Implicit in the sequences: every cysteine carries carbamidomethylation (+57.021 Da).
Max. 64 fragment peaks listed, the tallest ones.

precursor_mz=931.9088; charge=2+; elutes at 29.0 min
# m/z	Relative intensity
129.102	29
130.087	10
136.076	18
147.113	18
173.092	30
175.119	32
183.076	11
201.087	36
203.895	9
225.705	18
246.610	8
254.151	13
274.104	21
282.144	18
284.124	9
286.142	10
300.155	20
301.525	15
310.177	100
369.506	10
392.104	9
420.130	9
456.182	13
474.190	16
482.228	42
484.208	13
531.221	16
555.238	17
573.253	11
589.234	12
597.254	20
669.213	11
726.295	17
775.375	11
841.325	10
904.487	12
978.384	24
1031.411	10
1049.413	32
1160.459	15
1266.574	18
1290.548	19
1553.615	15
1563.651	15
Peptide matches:
- EAVSDALQAHDEN(+0.98)GDYK	very high
Monoisotopic mass: 1861.7966 Da
Share of listed intensity explained: 73%
Bond coverage: 12 of 16
Fragment matches:
m/z 310.177: y2
m/z 482.228: y4
m/z 201.087: b2
m/z 1049.413: y9
m/z 173.092: a2
m/z 129.102: y1-H2O
m/z 978.384: y8
m/z 274.104: internal SDA
m/z 597.254: y5
m/z 300.155: b3
m/z 1290.548: y11
m/z 147.113: y1
m/z 1266.574: b12
m/z 282.144: b3-H2O
m/z 136.076: immonium Y
m/z 555.238: b6-H2O
m/z 726.295: y6
m/z 1563.651: y14
m/z 1553.615: b15
m/z 1160.459: y10-NH3
m/z 484.208: b5-H2O
m/z 589.234: y10 2+
m/z 183.076: b2-H2O
m/z 573.253: b6
m/z 1031.411: y9-H2O
m/z 841.325: y7
m/z 130.087: y1-NH3

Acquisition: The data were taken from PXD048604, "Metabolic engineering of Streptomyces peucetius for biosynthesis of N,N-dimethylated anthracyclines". The biological source of the sample is Streptomyces peucetius subsp. caesius. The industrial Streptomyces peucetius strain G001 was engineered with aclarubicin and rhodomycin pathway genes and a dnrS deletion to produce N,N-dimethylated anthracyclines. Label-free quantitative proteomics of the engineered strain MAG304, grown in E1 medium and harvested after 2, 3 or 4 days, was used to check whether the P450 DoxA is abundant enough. Peptides were produced with trypsin as the protease. The fragmentation method was HCD, and the measurements were made on Q Exactive HF.